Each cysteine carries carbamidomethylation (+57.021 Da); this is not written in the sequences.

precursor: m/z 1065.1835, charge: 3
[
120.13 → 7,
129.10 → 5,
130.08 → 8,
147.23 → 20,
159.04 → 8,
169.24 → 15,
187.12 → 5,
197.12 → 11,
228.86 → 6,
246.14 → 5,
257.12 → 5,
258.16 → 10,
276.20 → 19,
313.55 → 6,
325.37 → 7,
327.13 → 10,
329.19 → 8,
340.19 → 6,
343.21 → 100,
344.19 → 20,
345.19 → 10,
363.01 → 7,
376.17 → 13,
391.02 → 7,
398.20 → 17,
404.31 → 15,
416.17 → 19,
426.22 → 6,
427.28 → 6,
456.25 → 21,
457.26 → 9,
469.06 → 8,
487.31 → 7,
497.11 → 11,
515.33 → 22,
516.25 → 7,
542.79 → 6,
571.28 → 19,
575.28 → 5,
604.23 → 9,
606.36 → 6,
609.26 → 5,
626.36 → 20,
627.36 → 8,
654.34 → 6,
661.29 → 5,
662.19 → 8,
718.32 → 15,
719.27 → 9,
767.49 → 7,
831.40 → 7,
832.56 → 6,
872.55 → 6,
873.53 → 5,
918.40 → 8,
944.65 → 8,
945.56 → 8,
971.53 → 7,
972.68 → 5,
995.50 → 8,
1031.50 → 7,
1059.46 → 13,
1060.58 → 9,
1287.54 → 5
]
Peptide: SAADAVFQQLGGGDVSGAM(+15.99)QDIDLIM(+15.99)DIPVK (99%)
Calculated monoisotopic mass: 3192.5319 Da | Precursor mass error: -1.0 ppm | Explained intensity: 54% | Bonds covered: 15 of 30 | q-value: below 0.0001
Assigned peaks:
* 343.21 = y3
* 515.33 = b6
* 456.25 = y4
* 147.23 = y1
* 571.28 = y5
* 416.17 = b5
* 398.20 = b5-H2O
* 718.32 = y6
* 497.11 = b6-H2O
* 327.13 = b4-H2O
* 258.16 = b6++
* 457.26 = y4 13C
* 719.27 = y6 13C
* 662.19 = b7
* 944.65 = y8
* 918.40 = b9
* 159.04 = b2
* 130.08 = y1-NH3
* 1031.50 = b10
* 516.25 = b6 13C
* 487.31 = a6
* 120.13 = immonium F
* 831.40 = y7
* 228.86 = y4++
* 1287.54 = y11
* 246.14 = y2
* 129.10 = y1-H2O

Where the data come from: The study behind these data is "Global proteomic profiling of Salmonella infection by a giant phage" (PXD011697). The sample: organism: Salmonella enterica serovar Typhimurium; material: cells; medium: M9CA medium with glucose. Proteins were cut into peptides with trypsin. Spectra from Orbitrap Fusion Lumos. Fragments were measured at unit resolution, so match them within 0.5 m/z.